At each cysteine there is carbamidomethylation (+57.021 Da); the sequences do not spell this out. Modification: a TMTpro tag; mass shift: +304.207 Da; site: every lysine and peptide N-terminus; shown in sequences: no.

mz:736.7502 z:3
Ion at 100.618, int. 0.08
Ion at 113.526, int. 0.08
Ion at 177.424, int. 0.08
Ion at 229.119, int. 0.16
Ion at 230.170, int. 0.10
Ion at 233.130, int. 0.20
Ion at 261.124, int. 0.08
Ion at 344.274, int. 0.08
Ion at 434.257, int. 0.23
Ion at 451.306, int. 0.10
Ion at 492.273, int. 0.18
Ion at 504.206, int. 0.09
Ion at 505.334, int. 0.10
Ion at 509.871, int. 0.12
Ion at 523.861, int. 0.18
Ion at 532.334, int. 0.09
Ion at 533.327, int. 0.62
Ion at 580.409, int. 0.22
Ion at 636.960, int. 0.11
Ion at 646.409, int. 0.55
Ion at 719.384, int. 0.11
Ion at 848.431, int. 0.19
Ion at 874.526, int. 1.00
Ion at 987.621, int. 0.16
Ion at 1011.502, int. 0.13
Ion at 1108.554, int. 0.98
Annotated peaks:
719.384 → y6
848.431 → y7
1011.502 → y8
1108.554 → y9
434.257 → b1
533.327 → b2
646.409 → b3
874.526 → b5
987.621 → b6
505.334 → a2
229.119 → LD internal
233.130 → PY-CO internal
261.124 → PY internal
Rank 1: EVILDLIPYENIMVSR (0.99)
Modified residues: only the fixed ones | Chemical formula: C94[13C]7H167N21[15N]2O29S | Precursor error: +4.1 ppm | Intensity explained: 75% | Bond coverage: 9 of 15 | Source protein: Sulfhydryl oxidase 2 (Qsox2, Q3TMX7) | Location: 219-234 | Protein's organism: Mus musculus | Measured neutral mass: 2207.229 Da

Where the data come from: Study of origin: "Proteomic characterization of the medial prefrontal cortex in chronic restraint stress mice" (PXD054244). The sample originates from Mus musculus. Sample conditions: material: medial prefrontal cortex. The peptides come from proteins digested with trypsin. Which instrument? Orbitrap Fusion Lumos.